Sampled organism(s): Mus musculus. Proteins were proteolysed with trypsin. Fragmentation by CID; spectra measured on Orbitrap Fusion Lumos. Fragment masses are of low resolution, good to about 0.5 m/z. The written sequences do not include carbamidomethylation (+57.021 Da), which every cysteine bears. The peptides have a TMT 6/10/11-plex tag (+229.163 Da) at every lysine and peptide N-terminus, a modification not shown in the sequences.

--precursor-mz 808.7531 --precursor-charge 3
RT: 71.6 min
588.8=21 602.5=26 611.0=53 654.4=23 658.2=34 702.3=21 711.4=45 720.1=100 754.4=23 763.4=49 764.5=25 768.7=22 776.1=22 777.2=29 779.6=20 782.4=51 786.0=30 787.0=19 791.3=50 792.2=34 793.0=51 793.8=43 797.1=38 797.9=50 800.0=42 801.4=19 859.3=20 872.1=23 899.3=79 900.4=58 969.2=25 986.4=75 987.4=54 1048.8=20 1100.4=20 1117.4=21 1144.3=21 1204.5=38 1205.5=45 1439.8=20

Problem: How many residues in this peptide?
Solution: 19 residues long.

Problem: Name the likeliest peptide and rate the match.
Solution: VVGGCVANPHSW(diox)PWQISLR (90%)

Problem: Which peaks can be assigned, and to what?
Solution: b10^2 611.0, b11^2 654.4, b5 702.3, y11^2 720.1, b12-H2O^2 754.4, b12^2 763.4, y12^2 777.2, b6 801.4, b7 872.1, y7 899.3, y7+i 900.4, b15^2 or b8-NH3 969.2, b8 986.4, b8+i 987.4, y18^2 1048.8, y8-NH3 1100.4, y8 1117.4, y9 1204.5

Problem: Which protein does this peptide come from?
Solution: Plasminogen (Plg, P20918), residues 582 to 600.

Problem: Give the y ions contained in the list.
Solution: y7, y8, y9, y11, y12 and y18.

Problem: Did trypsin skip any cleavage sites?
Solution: The peptide contains none.